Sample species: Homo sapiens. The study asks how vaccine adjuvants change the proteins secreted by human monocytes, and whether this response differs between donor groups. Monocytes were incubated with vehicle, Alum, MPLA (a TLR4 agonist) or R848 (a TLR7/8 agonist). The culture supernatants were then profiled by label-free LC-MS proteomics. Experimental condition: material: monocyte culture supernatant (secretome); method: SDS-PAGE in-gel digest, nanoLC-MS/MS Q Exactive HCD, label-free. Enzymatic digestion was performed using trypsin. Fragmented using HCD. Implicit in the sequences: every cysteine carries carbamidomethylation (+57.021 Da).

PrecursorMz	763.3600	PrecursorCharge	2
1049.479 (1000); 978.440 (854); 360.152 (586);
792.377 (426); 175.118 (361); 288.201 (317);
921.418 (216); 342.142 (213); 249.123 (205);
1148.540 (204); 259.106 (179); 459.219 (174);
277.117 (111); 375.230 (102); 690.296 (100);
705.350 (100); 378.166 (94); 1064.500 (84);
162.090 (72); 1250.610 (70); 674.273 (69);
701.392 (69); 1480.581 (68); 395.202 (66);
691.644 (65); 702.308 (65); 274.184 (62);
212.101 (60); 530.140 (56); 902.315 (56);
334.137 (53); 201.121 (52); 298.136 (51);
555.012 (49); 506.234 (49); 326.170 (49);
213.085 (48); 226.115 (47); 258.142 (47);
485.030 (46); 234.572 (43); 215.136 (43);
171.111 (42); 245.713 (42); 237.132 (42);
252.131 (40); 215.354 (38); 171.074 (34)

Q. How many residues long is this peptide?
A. Its length is 15 residues.

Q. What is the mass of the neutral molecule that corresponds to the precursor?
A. Mass (neutral) 1524.705 Da, computed as (m/z − 1.00728) × 2.

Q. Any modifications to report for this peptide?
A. Yes, it carries acetylation on the N-terminus.

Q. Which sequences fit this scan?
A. [Acetyl]-FSTVAGESGSADTVR - confident

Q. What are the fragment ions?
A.
162.090,a_1
171.111,int(VA)
175.118,y_1
201.121,int(TV)
249.123,a_2
259.106,b_2-H2O
274.184,y_2
277.117,b_2
360.152,b_3-H2O
375.230,y_3
378.166,b_3
459.219,b_4-H2O
705.350,y_7
792.377,y_8
921.418,y_9
978.440,y_10
1049.479,y_11
1148.540,y_12